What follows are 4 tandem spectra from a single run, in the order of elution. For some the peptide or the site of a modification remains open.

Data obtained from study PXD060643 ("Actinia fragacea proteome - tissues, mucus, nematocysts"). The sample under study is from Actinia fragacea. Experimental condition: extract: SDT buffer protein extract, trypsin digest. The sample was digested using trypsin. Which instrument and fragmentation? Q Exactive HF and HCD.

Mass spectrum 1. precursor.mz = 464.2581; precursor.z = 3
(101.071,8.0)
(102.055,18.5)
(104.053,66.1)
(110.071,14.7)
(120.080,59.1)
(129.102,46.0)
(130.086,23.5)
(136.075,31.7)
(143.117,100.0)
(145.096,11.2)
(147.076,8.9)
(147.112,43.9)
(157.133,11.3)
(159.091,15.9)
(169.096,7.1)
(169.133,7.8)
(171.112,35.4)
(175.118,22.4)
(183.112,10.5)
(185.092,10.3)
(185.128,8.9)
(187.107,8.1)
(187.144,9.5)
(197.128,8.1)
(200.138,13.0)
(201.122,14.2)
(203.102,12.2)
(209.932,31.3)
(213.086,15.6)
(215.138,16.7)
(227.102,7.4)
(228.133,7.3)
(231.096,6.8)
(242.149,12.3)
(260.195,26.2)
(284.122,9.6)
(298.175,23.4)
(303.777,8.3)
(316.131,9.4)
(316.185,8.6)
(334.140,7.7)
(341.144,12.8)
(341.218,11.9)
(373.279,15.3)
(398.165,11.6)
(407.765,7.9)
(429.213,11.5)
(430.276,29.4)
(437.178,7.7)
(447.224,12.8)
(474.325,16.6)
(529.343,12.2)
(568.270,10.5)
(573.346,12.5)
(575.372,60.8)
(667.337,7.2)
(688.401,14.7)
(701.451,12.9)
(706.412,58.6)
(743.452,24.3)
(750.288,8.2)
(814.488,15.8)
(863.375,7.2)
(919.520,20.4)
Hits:
1) GLETAGGVMTTLIK (99%)
Monoisotopic mass: 1389.7538 Da; Precursor error: -0.9 ppm
Interpreted peaks: 102.06 -> imm E | 104.05 -> imm M | 129.10 -> y1-H2O | 130.09 -> y1-NH3 | 143.12 -> a2 | 147.11 -> y1 | 171.11 -> b2 | 185.09 -> int TT-H2O | 187.14 -> y3^2 | 197.13 -> int TL-H2O | 203.10 -> int TT | 213.09 -> int ET-H2O | 215.14 -> int TL | 231.10 -> int ET | 260.20 -> y2 | 298.18 -> int TTL-H2O | 316.13 -> int MTT-H2O | 316.19 -> int TTL | 334.14 -> int MTT | 373.28 -> y3 | 447.22 -> int MTTL | 474.33 -> y4 | 568.27 -> b7-H2O | 575.37 -> y5 | 667.34 -> b8-H2O | 688.40 -> y6-H2O | 706.41 -> y6 | 919.52 -> y9

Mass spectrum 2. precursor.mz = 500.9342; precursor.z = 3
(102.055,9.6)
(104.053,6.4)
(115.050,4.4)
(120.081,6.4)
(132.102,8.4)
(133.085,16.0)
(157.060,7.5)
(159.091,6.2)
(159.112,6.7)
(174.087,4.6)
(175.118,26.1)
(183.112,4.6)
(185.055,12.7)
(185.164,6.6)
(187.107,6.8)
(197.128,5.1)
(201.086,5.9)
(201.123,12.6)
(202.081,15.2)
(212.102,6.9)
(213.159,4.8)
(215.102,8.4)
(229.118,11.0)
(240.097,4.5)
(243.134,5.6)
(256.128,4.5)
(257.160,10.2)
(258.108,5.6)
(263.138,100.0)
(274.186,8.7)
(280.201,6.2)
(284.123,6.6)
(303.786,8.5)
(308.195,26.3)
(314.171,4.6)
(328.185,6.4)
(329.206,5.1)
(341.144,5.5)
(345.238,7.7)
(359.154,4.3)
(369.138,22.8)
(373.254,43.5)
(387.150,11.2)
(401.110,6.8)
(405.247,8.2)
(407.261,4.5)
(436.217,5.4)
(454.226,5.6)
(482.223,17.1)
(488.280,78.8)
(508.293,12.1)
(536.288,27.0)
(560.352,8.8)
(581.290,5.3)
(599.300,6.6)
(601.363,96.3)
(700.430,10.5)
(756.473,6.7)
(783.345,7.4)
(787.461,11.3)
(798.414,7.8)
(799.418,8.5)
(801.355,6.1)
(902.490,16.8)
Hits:
1) EGAELVDSVLDVVR (99%)
Monoisotopic mass: 1499.7831 Da; Precursor error: -1.6 ppm
Interpreted peaks: 102.06 -> a1 | 159.11 -> int SV-CO | 175.12 -> y1 | 185.16 -> int LV-CO | 187.11 -> int SV | 201.09 -> int AE | 201.12 -> int LD-CO | 213.16 -> int LV | 215.10 -> int VD | 229.12 -> int LD | 240.10 -> b3-H2O | 243.13 -> int EL | 257.16 -> y2-NH3 | 258.11 -> b3 | 274.19 -> y2 | 314.17 -> int AEL | 328.19 -> int LVD | 359.15 -> a4 | 369.14 -> b4-H2O | 373.25 -> y3 | 387.15 -> b4 | 482.22 -> b5-H2O | 488.28 -> y4 | 581.29 -> b6-H2O | 599.30 -> b6 | 601.36 -> y5 | 700.43 -> y6 | 783.35 -> b8-H2O | 787.46 -> y7 | 801.36 -> b8 | 902.49 -> y8

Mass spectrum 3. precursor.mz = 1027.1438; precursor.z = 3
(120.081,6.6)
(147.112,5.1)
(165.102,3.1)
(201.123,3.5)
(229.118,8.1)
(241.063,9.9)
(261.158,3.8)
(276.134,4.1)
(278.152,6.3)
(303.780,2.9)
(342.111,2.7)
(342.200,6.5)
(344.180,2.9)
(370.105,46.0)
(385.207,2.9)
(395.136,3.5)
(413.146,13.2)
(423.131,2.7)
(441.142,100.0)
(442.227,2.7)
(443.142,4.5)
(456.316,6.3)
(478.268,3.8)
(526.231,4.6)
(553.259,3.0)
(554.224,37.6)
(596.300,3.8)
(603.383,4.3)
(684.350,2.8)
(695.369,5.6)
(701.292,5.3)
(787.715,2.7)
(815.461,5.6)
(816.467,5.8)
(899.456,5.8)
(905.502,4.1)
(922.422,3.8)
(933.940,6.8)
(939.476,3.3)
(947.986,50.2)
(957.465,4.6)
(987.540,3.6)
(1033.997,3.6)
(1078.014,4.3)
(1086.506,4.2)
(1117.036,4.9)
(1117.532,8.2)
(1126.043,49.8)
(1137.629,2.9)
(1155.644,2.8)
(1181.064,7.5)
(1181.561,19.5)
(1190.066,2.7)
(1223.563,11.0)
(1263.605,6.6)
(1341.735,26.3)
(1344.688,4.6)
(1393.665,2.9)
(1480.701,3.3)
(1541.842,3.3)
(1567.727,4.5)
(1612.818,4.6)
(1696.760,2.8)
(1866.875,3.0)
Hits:
1) C(pyrocam)PEALFQPSSLGLESSGIHETTYNSIMK (75%)
Interpreted peaks: 120.08 -> imm F | 147.11 -> y1 | 201.12 -> int SL | 241.06 -> b2 | 261.16 -> int LF | 276.13 -> int FQ | 278.15 -> y2 | 342.11 -> a3 | 370.11 -> b3 | 385.21 -> int PSSL | 413.15 -> a4 | 423.13 -> b4-H2O | 441.14 -> b4 | 442.23 -> int PSSLG | 478.27 -> y4 | 526.23 -> a5 | 554.22 -> b5 | 701.29 -> b6 | 933.94 -> y17^2 | 957.47 -> y8 | 1034.00 -> y19^2 | 1086.51 -> y9 | 1117.04 -> y21-H2O^2 | 1117.53 -> y21-NH3^2 | 1126.04 -> y21^2 | 1181.06 -> y22-H2O^2 | 1181.56 -> y22-NH3^2 | 1190.07 -> y22^2 | 1223.56 -> y10 | 1263.61 -> y23^2 | 1393.67 -> y12 | 1480.70 -> y13 | 1567.73 -> y14 | 1696.76 -> y15 | 1866.88 -> y17

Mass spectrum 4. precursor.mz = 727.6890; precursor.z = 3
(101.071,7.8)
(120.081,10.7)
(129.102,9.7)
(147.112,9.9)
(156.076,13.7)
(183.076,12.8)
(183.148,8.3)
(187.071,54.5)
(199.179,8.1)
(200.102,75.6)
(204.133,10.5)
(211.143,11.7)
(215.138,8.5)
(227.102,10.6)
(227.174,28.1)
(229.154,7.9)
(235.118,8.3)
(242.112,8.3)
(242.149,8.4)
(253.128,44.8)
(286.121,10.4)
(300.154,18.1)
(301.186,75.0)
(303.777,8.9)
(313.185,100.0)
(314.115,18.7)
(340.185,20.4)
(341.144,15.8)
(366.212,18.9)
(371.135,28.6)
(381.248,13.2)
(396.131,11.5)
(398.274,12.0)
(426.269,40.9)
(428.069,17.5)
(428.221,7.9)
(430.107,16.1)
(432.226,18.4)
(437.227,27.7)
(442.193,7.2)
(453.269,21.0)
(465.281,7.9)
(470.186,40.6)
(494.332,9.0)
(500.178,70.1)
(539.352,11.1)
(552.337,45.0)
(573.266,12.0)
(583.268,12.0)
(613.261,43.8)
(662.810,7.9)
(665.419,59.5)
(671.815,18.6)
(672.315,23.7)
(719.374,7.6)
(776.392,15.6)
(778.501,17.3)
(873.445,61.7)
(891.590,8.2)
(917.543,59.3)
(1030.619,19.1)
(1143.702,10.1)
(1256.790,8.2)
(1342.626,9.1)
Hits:
1) C(pyrocam)GLGELLLPENEPGSSIMPGK (70%)
Interpreted peaks: 129.10 -> y1-H2O | 147.11 -> y1 | 204.13 -> y2 | 242.11 -> int PGS | 286.12 -> a3 | 300.15 -> int LGE | 301.19 -> y3 | 314.12 -> b3 | 340.19 -> int LPE | 341.14 -> int PEN | 371.14 -> b4 | 428.22 -> y9-H2O^2 | 432.23 -> y4 | 437.23 -> y9^2 | 453.27 -> int LLPE | 470.19 -> int PENE | 500.18 -> b5 | 573.27 -> int PGSSIM | 613.26 -> b6 | 662.81 -> y13-H2O^2 | 671.82 -> y13^2 | 672.32 -> y13^2 iso1 | 719.37 -> y7 | 776.39 -> y8 | 873.45 -> y9 | 1342.63 -> y13